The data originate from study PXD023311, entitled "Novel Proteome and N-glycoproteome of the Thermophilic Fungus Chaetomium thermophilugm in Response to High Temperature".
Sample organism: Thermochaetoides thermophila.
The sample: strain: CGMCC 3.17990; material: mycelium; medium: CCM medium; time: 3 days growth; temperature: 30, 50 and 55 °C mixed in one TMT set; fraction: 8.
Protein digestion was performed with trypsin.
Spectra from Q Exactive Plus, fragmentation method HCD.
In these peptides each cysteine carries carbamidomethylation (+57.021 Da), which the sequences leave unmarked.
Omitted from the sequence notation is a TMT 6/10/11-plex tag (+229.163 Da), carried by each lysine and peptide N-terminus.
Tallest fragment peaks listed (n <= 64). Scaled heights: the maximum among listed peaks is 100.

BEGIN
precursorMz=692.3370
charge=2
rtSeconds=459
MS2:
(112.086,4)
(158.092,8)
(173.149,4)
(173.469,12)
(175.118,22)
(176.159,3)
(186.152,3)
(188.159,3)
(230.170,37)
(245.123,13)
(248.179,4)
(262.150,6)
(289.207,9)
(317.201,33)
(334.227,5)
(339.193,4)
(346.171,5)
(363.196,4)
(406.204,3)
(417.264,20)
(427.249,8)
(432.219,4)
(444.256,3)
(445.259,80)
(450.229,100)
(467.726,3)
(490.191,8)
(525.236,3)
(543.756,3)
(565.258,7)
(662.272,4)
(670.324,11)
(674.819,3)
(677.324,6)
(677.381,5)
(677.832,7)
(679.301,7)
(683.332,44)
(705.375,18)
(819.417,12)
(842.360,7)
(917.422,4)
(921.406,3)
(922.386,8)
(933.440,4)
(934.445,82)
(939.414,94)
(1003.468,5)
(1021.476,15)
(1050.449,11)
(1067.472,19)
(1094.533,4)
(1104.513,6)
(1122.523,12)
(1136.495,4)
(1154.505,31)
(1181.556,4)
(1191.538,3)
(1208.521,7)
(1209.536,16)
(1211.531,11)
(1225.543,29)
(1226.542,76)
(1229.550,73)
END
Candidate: SQPYNDSTSR
Assignment confidence: confident, 99%
Modified residues: only the fixed ones
Chemical formula: C54[13C]4H91N16[15N]O22
Monoisotopic mass: 1382.6629 Da
Error: -2.5 ppm
Intensity explained: 69%
Bonds covered: 9 of 9
Source protein: WD40 repeat-containing protein (CTHT_0010010, G0S0H2)
Residues: 26-35
Species: Chaetomium thermophilum
Precursor neutral mass: 1382.659 Da
Order not fixed by the main ion series: none
Peak identities:
  112.086 imm R-NH3
  158.092 y1-NH3
  175.118 y1
  230.170 whole tag
  245.123 y2-NH3
  262.150 y2
  289.207 a1
  317.201 b1
  346.171 y3-NH3
  363.196 y3
  417.264 a2
  427.249 b2-H2O
  432.219 y4-H2O
  445.259 b2
  450.229 y4
  490.191 internal PYND
  525.236 y9-H2O++
  565.258 y5
  662.272 y6-NH3
  677.381 a4
  679.301 y6
  683.332 precursor-H2O++
  705.375 b4
  819.417 b5
  842.360 y7
  917.422 b6-NH3
  921.406 y8-H2O
  922.386 y8-NH3
  934.445 b6
  939.414 y8
  1003.468 b7-H2O
  1021.476 b7
  1050.449 y9-NH3
  1067.472 y9
  1094.533 a8
  1104.513 b8-H2O
  1122.523 b8
  1191.538 b9-H2O